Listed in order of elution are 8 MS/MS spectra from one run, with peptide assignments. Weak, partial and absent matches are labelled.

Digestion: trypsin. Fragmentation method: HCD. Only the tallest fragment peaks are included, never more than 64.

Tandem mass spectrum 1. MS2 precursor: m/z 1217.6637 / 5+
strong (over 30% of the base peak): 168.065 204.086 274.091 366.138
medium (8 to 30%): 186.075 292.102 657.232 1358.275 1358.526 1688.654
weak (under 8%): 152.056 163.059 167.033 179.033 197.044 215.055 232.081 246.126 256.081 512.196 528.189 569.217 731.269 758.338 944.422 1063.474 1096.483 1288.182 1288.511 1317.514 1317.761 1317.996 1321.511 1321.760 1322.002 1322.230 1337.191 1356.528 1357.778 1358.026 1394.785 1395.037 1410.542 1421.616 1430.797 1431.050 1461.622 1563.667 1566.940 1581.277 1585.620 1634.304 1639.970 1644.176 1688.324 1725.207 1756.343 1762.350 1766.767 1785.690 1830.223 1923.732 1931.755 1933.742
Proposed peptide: unassigned

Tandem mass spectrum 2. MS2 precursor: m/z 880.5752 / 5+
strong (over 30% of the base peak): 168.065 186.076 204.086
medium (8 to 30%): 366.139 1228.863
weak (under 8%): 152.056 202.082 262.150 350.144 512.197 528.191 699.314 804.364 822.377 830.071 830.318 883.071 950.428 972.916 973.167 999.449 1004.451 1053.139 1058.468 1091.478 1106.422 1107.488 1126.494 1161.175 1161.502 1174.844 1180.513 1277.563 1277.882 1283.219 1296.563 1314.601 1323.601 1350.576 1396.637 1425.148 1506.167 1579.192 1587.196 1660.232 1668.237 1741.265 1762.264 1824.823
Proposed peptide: no reliable match

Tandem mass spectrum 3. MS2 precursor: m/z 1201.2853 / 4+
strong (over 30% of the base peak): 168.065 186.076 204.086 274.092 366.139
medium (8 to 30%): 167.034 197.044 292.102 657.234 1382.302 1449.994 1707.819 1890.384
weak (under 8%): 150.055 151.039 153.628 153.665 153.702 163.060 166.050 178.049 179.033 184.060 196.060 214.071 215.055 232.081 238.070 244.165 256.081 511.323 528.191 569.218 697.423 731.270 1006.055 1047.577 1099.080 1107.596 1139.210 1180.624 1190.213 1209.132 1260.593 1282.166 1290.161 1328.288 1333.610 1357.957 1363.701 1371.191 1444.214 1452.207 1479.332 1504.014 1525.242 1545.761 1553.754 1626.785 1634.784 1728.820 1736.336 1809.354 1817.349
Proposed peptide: unassigned

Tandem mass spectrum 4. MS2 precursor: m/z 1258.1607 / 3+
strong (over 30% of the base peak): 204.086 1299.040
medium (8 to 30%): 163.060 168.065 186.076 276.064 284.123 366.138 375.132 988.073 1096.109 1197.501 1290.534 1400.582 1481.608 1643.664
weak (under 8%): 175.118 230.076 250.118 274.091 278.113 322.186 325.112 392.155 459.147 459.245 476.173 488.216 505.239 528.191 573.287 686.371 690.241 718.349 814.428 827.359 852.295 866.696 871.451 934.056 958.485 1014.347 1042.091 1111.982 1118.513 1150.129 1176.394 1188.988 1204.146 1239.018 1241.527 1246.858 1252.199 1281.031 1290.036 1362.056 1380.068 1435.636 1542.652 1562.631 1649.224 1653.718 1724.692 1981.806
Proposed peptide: DC(cam)VLQC(cam)EEQN(HexNAc2Hex6)C(cam)SGGALNHFR
Confidence: highly likely
Calculated mass: 3771.4704 Da; Intensity explained: 72%; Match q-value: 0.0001; Residues the ladder does not order: D1-C2, Q5-N10, G14-A15
Peak labels: HexNAc-2H2O oxonium 168.065, y1 175.118, HexNAc-H2O oxonium 186.076, HexNAc oxonium 204.086, b2 276.064, y2 322.186, HexHexNAc oxonium 366.138, b3 375.132, y3 459.245, b4 488.216, Hex2HexNAc oxonium 528.191, y4 573.287, y5 686.371, y7 814.428, y8 871.451, Y2 3+ 934.056, y9 958.485, Y3 3+ 988.073, Y4 3+ 1042.091, Y5 3+ 1096.109, y10 1118.513, Y0 2+ 1197.501, Y1 2+ 1299.040, Y2 2+ 1400.582, Y3 2+ 1481.608, Y4 2+ 1562.631, Y5 2+ 1643.664

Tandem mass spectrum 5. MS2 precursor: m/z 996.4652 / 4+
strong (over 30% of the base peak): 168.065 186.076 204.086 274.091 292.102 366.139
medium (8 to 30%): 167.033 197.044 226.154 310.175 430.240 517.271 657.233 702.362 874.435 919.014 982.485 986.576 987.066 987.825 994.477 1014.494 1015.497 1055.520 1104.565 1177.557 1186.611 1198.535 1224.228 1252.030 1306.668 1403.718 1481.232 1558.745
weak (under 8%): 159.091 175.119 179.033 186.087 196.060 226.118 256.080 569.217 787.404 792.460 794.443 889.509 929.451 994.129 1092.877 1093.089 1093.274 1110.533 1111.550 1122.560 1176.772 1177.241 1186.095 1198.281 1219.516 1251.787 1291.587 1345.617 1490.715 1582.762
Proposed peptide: no confident match

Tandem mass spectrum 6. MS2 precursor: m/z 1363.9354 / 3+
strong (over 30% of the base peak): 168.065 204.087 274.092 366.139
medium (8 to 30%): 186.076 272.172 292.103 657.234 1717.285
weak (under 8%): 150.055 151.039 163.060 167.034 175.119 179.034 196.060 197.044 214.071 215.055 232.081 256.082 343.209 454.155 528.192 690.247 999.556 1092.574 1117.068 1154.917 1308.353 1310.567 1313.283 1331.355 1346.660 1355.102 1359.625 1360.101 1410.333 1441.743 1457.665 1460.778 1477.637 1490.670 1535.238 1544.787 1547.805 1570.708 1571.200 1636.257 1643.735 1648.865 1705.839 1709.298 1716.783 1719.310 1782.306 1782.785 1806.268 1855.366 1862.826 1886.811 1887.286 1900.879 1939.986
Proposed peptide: not identified

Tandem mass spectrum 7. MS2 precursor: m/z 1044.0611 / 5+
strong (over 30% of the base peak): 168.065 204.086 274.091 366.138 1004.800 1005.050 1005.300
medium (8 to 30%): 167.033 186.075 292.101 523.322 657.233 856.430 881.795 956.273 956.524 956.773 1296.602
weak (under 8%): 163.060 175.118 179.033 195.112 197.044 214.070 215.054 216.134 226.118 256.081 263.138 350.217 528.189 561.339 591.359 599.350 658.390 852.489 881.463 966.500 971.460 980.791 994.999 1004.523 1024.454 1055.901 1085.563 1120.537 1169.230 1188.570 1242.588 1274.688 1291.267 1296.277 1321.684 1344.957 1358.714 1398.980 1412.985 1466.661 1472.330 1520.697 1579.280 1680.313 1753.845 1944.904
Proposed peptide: unknown

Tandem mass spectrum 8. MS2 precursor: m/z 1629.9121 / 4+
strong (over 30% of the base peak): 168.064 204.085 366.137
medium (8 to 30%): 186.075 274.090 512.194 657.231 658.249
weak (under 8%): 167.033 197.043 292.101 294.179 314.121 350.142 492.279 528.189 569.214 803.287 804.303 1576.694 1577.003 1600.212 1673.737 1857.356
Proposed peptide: unassigned